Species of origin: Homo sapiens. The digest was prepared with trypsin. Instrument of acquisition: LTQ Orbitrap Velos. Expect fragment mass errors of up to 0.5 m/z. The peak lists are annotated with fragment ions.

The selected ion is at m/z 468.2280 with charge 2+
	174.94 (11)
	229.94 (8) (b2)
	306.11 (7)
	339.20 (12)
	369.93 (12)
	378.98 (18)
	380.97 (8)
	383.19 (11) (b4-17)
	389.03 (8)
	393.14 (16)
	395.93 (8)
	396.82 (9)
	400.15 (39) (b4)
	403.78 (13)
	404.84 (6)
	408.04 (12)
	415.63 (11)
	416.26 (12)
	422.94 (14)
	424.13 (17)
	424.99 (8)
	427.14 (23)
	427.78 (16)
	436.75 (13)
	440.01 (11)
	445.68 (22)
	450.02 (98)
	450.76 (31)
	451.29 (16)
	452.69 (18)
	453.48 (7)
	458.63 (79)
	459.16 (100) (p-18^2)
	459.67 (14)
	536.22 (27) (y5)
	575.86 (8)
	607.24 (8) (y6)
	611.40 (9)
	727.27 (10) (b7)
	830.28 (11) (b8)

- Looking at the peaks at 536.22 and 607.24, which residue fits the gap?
  The distance between the peaks is 71.02, which fits the residue mass of alanine (A), 71.04.

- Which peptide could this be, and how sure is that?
  KTVAPTECS
P(correct): 0.99
Could also be: -